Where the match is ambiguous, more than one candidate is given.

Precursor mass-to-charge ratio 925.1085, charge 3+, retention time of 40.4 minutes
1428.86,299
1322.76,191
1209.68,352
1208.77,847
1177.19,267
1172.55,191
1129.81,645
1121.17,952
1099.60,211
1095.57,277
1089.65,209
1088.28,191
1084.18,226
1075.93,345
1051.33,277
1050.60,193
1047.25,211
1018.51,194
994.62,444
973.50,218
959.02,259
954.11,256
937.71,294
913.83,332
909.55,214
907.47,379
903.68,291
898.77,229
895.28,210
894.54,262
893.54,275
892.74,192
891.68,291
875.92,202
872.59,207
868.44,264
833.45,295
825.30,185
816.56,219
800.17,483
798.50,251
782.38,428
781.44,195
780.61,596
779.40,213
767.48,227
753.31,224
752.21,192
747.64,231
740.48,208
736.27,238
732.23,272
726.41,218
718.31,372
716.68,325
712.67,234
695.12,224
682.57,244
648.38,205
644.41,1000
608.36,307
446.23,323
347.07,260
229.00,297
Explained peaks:
1208.77 → y11 or y23^2+
718.31 → y13^2+
446.23 → y4
229.00 → b2
1095.57 → y10
347.07 → y3
726.41 → b14^2+
1050.60 → y20^2+
1322.76 → y12
First choice: NNESNDISGNHVGININSM(+15.99)TSLVAEK (prob. 0.90)
Modified residues: oxidation on M19
Chemical formula: C112H185N35O45S
Precursor mass error: +1.9 ppm
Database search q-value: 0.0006
Measured neutral mass: 2772.304 Da

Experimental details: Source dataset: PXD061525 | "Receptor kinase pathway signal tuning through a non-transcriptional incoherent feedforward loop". Sample: Arabidopsis thaliana. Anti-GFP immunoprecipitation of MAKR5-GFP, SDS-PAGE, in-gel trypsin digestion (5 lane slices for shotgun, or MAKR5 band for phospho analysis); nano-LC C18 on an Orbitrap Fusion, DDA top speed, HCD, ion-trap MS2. Proteolytic enzyme: trypsin. Note that the instrument was Orbitrap Fusion. Fragment m/z values are accurate only to about 0.5.